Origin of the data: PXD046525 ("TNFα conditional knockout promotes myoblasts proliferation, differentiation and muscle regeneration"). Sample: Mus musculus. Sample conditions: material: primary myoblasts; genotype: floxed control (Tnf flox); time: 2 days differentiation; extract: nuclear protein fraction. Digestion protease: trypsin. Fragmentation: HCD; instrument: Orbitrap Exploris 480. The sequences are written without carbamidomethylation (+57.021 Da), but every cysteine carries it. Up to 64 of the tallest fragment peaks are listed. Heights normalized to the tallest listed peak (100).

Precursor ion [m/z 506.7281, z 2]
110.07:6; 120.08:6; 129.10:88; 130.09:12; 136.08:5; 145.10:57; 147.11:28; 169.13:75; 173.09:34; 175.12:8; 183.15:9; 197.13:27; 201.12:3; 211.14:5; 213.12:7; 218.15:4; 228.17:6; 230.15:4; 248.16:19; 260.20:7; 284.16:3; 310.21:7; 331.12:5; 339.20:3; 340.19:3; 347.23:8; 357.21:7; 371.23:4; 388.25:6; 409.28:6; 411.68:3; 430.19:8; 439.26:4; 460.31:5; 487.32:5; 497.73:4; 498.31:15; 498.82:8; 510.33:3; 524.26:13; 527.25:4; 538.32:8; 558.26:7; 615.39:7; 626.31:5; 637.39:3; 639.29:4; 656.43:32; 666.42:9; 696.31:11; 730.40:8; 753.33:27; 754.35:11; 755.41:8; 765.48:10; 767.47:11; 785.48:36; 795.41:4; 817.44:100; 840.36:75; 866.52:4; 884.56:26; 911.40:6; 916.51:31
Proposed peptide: TASGGDYWR (99%)
Molecular formula: C44H61N13O15 | Calculated mass: 1011.4410 Da | Explained intensity: 25% | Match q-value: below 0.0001 | Protein: Adipocyte enhancer-binding protein 1 (Aebp1, Q640N1) | Location: 927-935 | Precursor neutral mass: 1011.442 Da | Residues the ladder does not order: Y7-W8
Annotated peaks: 840.36 y7; 145.10 a2; 173.09 b2; 753.33 y6; 524.26 y3; 696.31 y5; 175.12 y1; 911.40 y8; 136.08 Y immonium; 639.29 y4; 497.73 p-18(2+); 411.68 y7-18(2+)
Further peaks fit a co-eluting peptide: KVEPVLVTK [z=2] - 147.11 y1; 228.17 b2; 248.16 y2; 347.23 y3; 357.21 b3; 460.31 y4; 656.43 y6; 666.42 b6; 765.48 b7; 785.48 y7